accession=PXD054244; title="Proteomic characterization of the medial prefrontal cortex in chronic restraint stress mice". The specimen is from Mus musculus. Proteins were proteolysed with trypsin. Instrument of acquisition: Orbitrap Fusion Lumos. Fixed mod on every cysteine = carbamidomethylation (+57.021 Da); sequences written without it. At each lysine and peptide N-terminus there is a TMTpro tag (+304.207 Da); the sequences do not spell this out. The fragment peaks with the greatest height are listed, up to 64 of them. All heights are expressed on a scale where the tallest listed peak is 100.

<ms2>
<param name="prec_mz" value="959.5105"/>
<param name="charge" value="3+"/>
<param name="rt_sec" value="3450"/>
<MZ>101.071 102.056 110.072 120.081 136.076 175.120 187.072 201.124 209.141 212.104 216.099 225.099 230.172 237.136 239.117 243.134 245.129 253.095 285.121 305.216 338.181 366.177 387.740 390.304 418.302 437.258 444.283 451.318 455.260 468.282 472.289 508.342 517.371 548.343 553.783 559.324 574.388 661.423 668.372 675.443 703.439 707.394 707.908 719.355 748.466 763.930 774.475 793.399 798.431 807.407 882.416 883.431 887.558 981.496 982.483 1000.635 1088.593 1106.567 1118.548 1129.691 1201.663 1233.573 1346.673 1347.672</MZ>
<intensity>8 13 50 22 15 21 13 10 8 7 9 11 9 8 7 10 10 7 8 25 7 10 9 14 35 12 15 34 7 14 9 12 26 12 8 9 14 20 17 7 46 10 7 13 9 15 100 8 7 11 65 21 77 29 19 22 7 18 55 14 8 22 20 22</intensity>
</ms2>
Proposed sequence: LVGEALLESNTVIDHVYCSPSLR, probability 0.99
PTMs: only the fixed ones | Precursor error: +0.8 ppm | Share of listed intensity explained: 69% | Bond coverage: 17 of 22 | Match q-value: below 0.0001 | Source protein: Ubiquitin-associated and SH3 domain-containing protein B (Ubash3b, Q8BGG7) | Position in protein: 440-462
Peak labels: {"102.056": "imm(E)", "110.072": "imm(H)", "136.076": "imm(Y)", "175.120": "y1", "187.072": "int(GE)", "201.124": "int(TV)", "209.141": "int(HV-CO)", "216.099": "int(NT)", "225.099": "int(DH-CO)", "237.136": "int(HV)", "243.134": "int(LE)", "253.095": "int(DH)", "305.216": "cleaved tag", "366.177": "int(IDH)", "390.304": "a1", "418.302": "b1", "455.260": "y4-NH3", "472.289": "y4", "517.371": "b2", "559.324": "y5", "574.388": "b3", "675.443": "a4", "703.439": "b4", "719.355": "y6", "774.475": "b5", "882.416": "y7", "887.558": "b6", "981.496": "y8", "1000.635": "b7", "1118.548": "y9", "1129.691": "b8", "1233.573": "y10", "1346.673": "y11", "1347.672": "y11 13C"}